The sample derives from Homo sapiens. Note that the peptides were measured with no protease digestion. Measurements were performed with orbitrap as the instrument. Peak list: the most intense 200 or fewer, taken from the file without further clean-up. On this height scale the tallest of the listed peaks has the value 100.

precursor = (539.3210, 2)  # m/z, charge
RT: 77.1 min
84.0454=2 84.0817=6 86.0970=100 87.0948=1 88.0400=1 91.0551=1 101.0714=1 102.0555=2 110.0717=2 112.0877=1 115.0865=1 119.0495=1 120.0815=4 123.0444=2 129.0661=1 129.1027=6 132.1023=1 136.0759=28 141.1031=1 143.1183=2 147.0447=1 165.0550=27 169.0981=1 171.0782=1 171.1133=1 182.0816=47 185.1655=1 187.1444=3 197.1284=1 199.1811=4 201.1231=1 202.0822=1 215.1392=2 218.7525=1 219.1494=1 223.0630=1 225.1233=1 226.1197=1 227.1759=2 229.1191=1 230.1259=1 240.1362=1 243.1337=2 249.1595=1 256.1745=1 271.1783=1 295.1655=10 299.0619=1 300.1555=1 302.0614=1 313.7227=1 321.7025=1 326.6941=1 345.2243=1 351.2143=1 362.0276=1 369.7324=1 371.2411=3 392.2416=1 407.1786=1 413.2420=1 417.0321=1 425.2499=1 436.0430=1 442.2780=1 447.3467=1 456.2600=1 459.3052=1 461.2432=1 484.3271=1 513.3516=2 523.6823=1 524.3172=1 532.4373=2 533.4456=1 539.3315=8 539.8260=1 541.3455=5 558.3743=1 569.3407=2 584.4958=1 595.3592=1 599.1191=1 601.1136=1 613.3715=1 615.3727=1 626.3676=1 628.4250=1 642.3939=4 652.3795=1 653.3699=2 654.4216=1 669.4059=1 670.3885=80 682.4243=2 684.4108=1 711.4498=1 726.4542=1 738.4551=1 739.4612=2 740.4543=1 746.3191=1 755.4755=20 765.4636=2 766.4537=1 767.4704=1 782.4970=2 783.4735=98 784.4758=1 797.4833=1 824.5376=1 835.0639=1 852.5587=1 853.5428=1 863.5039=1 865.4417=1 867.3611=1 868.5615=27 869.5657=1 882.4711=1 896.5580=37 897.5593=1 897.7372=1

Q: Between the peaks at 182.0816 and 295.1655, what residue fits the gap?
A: Peak-to-peak difference 113.0839; matches leucine or isoleucine (L/I), residue mass 113.0841.

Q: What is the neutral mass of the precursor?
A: The neutral mass is 1076.627 Da, from (m/z − 1.00728) × 2.

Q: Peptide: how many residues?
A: Residue count: 9.

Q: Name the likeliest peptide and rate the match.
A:
  TLRAVELLY [99%]

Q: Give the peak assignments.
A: Imm-L/I = 86.0970, b7 = 783.4735, b6 = 670.3885, y1 = 182.0816, b8 = 896.5580, Imm-Y = 136.0759, a8 = 868.5615, a7 = 755.4755, y2 = 295.1655, b5 = 541.3455, a6 = 642.3939, LL-CO internal = 199.1811, b3 = 371.2411, a2 = 187.1444, a5 = 513.3516, Imm-E-H2O = 84.0454, b7-H2O = 765.4636, b2 = 215.1392, Imm-E = 102.0555, LL internal = 227.1759, AV-CO internal = 143.1183, EL internal = 243.1337, b4 = 442.2780, b8 13C = 897.5593, AV internal = 171.1133, a8 13C = 869.5657, y7 = 863.5039, b7-NH3 = 766.4537, VE internal = 229.1191, b4-NH3 = 425.2499, b2-H2O = 197.1284, VE-CO internal = 201.1231, AVE internal = 300.1555, b7++ = 392.2416, b7 13C = 784.4758, b5-NH3 = 524.3172, b6-H2O = 652.3795, AVEL internal = 413.2420, EL-H2O internal = 225.1233, RAVE internal = 456.2600, b5++ = 271.1783, Imm-R-NH3 = 112.0877, b6-H2O++ = 326.6941